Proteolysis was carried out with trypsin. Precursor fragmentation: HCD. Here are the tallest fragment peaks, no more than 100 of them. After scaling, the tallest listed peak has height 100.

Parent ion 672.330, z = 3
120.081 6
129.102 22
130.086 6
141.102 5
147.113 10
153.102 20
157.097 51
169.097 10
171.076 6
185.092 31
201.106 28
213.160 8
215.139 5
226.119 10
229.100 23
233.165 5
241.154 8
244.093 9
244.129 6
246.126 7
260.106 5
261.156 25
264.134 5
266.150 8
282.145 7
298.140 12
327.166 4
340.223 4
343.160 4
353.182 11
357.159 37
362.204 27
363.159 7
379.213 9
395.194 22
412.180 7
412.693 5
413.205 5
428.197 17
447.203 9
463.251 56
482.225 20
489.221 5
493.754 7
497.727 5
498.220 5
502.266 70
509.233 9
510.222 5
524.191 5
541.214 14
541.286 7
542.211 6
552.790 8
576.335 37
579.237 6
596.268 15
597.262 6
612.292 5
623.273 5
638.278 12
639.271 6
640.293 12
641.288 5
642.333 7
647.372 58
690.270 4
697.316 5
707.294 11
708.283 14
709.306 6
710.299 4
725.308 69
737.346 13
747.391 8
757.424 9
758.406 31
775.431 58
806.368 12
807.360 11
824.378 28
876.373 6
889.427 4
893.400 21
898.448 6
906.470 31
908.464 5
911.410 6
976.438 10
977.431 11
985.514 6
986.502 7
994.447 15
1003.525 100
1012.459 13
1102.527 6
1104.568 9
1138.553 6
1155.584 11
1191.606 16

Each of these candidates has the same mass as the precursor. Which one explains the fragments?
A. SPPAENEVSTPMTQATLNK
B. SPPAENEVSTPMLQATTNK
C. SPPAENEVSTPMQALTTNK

Option: C; peptide: SPPAENEVSTPMQALTTNK. Number of matched b and y ions: 18 for A, 20 for B and 22 for C.

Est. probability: 98%
Ions assigned: y1-H2O = 129.102; y1-NH3 = 130.086; PA-CO internal = 141.102; y1 = 147.113; a2 = 157.097; PA internal = 169.097; b2 = 185.092; PM-CO internal = 201.106; LT internal = 215.139; PM internal = 229.100; EN internal = 244.093; y2-NH3 = 244.129; MQ internal = 260.106; y2 = 261.156; b3-H2O = 264.134; PPA internal = 266.150; b3 = 282.145; PAE internal = 298.140; NEV internal = 343.160; b4 = 353.182; PMQ internal = 357.159; y3 = 362.204; y7-H2O^2 = 379.213; PPAE internal = 395.194; PAEN internal = 412.180; PMQA internal = 428.197; y4 = 463.251; b5 = 482.225; y9-NH3^2 = 493.754; y9^2 = 502.266; PPAEN internal = 509.233; y10^2 = 552.790; y5 = 576.335; b6-NH3 = 579.237; b6 = 596.268; PPAENE internal = 638.278; PAENEV internal = 640.293; PMQALT internal = 642.333; y6 = 647.372; a7 = 697.316; b7-H2O = 707.294; b7-NH3 = 708.283; b7 = 725.308; y7-H2O = 757.424; y7-NH3 = 758.406; y7 = 775.431; b8-H2O = 806.368; b8-NH3 = 807.360; b8 = 824.378; b9-H2O = 893.400; y8 = 906.470; b9 = 911.410; y9-H2O = 985.514; y9-NH3 = 986.502; b10-H2O = 994.447; y9 = 1003.525; b10 = 1012.459; y10 = 1104.568; y11 = 1191.606